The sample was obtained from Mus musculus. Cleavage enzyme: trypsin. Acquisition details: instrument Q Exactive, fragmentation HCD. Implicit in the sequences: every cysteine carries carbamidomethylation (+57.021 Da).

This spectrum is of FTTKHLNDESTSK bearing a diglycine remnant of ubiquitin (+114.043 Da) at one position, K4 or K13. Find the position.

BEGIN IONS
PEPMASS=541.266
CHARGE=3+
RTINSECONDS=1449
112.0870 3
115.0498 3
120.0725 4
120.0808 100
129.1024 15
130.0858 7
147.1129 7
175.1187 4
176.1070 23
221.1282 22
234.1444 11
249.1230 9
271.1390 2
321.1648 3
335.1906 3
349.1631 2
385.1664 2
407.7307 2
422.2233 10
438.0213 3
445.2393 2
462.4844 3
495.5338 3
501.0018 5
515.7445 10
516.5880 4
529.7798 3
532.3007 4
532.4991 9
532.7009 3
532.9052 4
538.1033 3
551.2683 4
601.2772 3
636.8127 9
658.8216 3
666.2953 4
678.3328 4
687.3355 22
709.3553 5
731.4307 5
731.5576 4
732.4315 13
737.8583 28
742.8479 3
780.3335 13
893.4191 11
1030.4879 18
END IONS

On the basis of y2 at 234.1444, y8 at 893.4191 and y9 at 1030.4879, the site that fits is K4, not K13. The modification is on K4: FTTK[GG]HLNDESTSK.

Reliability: firm
Peak identities: 120.0808 = imm(F), 129.1024 = y1-H2O, 130.0858 = y1-NH3, 147.1129 = y1, 221.1282 = a2, 234.1444 = y2, 249.1230 = b2, 335.1906 = y3, 422.2233 = y4, 445.2393 = int(TTK[GG]), 515.7445 = y9++, 551.2683 = y5, 636.8127 = y10++, 666.2953 = y6, 678.3328 = y11-H2O++, 687.3355 = y11++, 737.8583 = y12++, 780.3335 = y7, 893.4191 = y8, 1030.4879 = y9